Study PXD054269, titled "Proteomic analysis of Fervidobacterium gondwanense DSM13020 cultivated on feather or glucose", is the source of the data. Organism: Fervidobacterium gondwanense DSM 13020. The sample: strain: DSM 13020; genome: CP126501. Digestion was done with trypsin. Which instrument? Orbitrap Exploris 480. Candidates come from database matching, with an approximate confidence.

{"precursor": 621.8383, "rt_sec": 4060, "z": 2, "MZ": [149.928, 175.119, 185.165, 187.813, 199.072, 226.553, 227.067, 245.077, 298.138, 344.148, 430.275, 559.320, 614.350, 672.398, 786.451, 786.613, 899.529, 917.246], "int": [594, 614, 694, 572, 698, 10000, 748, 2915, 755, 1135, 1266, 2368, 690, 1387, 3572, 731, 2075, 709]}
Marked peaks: 175.119 (y1 +R), 430.275 (y4 +GVV), 559.320 (y5 +E), 672.398 (y6 +I), 786.451 (y7 +N), 899.529 (y8 +I), 245.077 (b2 +ED), 344.148 (b3 +V), 227.067 (b2-18)
Plausible peptides:
1) EDVINIEGVVR | high
Calculated monoisotopic mass: 1241.6616 Da
Precursor mass error: +0.4 ppm
Cleavages seen: 7 of 10
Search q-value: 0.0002
From protein: Aspartate--tRNA ligase (aspS, A0A1M7SV08)
Observed mass: 1241.662 Da